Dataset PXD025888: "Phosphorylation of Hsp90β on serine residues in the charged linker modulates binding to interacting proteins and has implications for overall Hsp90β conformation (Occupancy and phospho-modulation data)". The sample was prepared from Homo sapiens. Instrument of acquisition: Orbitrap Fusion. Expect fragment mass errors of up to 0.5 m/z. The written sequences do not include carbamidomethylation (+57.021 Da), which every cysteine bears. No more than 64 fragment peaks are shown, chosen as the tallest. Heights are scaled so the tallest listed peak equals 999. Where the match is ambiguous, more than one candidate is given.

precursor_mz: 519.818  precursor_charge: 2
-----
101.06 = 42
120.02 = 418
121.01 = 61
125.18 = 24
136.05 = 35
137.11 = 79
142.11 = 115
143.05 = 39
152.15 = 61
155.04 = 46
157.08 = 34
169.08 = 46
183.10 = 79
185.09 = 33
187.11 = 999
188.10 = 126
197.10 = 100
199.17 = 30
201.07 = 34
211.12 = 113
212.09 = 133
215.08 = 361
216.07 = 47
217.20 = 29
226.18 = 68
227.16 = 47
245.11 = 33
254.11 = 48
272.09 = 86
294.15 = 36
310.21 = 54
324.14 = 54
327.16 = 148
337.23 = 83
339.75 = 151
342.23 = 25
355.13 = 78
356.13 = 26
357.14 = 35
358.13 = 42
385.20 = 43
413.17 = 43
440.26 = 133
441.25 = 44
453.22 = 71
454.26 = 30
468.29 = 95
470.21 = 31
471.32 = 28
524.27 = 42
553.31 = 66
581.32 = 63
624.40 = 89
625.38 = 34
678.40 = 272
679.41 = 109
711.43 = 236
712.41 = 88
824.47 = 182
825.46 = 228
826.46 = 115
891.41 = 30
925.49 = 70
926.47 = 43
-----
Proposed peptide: LTLSALLDGK(+8.01), medium or LTLSALIDGK(+8.01), very low
Neutral mass: 1037.621 Da
Identified fragments under the best match: y1-H2O (137.11), y1 (155.04), a2 (187.11), b2-H2O (197.10), y2 (212.09), b2 (215.08), y3 (327.16), y4 (440.26), y4 13C (441.25), b5-H2O (468.29), y5 (553.31), b6-H2O (581.32), y6 (624.40), y6 13C (625.38), y7 (711.43), y8 (824.47), y9 (925.49), y9 13C (926.47)